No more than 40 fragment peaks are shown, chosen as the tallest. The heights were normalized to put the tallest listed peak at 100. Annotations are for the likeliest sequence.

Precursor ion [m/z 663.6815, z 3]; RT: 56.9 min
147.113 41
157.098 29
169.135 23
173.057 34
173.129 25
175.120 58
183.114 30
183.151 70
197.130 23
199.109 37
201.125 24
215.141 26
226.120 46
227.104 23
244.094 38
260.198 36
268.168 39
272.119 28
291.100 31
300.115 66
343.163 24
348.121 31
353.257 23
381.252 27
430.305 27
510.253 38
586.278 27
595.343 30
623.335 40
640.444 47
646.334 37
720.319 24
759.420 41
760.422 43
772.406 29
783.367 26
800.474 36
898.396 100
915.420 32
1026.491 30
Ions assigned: y(1) +K (147.113) | y(2) +L (260.198) | y(4) +GL (430.305) | y(6) +PL (640.444) | y(7) +C[+57.0215] (800.474) | b(2) +C[+39.9949]R (300.115) | b(4) +PI (510.253) | b(5) +I (623.335) | b(6) +C[+57.0215] (783.367) | b(7) +D (898.396) | b(8) +K (1026.491) | b(9)-H2O²⁺ (586.278) | a(2) (272.119) | a(5) (595.343) | int. PLG (268.168) | int. PLGL (381.252)
Hits:
1. C[+39.9949]RPIIC[+57.0215]DKYC[+57.0215]PLGLLK (prob. 0.75)
2. other (prob. 0.25)

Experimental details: The sample was sourced from Homo sapiens. Sample conditions: strain: MDA-MB-231; material: conditioned medium (secretome); health: breast cancer; time: 48 h conditioning. The protease used was trypsin. The mass spectrometer was Q Exactive HF.